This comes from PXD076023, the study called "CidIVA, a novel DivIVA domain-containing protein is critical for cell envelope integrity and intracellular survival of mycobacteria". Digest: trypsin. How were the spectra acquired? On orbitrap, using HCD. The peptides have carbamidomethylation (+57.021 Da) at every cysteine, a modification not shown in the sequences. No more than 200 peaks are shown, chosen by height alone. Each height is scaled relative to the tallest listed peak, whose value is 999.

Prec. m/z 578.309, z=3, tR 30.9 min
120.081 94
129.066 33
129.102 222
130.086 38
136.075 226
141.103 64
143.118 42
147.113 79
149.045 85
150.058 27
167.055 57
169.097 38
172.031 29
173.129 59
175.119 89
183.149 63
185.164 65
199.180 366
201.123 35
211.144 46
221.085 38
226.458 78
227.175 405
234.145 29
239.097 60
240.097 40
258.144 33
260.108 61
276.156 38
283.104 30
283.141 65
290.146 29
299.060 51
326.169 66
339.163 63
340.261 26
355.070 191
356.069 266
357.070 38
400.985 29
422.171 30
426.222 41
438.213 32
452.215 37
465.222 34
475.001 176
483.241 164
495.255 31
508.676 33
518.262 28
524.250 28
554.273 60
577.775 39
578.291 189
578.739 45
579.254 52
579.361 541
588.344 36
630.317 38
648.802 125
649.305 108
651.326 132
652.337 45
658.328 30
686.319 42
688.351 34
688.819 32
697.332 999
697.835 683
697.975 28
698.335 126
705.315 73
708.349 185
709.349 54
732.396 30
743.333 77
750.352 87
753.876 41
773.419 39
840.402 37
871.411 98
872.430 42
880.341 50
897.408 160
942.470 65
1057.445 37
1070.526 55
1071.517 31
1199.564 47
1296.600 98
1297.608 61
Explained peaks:
175.119 y1
426.222 y4
483.241 y5
554.273 y6
651.326 y7
326.169 y7++
708.349 y8
871.411 y9
942.470 y10
1070.526 y11
1199.564 y12
1296.600 y13
648.802 y13++
697.332 y14++
465.222 y14+++
753.876 y15++
227.175 b2
340.261 b3
688.819 y14-NH3++
199.180 a2
129.066 internal AG
141.103 internal PA-CO
169.097 internal PA
183.149 internal IP-CO
211.144 internal IP
283.141 internal GPAG
452.215 internal PPEQ
136.075 immonium Y
649.305 y13++ isotope
697.835 y14++ isotope
698.335 y14++ 2nd isotope
709.349 y8 isotope
1297.608 y13 isotope
Peptide call: LIIPPEQAYGPAGGGHR
Estimated confidence: 99%
Lower-ranked matches: none found
PTMs: none
Calculated mass: 1731.9057 Da
Precursor neutral mass: 1731.905 Da